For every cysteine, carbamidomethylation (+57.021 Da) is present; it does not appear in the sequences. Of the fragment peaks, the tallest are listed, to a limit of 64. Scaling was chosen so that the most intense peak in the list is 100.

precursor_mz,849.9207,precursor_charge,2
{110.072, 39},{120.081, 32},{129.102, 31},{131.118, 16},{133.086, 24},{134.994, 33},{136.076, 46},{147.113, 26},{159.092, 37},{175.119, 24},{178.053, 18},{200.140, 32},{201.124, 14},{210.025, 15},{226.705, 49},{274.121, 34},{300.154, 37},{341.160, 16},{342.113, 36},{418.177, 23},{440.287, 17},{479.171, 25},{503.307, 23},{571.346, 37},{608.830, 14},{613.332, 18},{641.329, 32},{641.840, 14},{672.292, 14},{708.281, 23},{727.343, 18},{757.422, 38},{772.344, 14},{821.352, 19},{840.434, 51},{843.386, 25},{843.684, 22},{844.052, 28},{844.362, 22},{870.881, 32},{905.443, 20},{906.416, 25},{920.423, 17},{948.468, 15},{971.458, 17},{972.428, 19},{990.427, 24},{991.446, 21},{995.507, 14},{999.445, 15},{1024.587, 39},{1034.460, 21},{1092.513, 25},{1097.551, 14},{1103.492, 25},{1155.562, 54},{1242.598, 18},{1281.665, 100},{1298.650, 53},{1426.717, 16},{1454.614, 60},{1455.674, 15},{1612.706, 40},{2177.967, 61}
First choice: ICGSPCPAVWPDVIK
Estimated probability: 0.65
Runners-up: LCGSPCPAVWPDVIK, probability 0.25
Leucine and isoleucine cannot be told apart here.
Precursor neutral mass: 1697.827 Da
Peaks accounted for, taking the likeliest candidate: 129.102 is y1-H2O+ | 147.113 is y1+ | 159.092 is imm(W) | 274.121 is b2+ | 418.177 is b4+ | 571.346 is y5+ | 641.329 is y11++ | 757.422 is y6+ | 1024.587 is y9+ | 1281.665 is y11+

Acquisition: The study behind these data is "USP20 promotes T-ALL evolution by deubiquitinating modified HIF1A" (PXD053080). Taxonomy: Homo sapiens. The sample: material: cell lysate immunoprecipitate; genotype: USP20-Flag overexpression; treatment: control IgG pull-down. Digested with trypsin. The measurements were made on Orbitrap Exploris 480. Processing: isotope clusters collapsed and converted to charge 1; other peaks left as measured.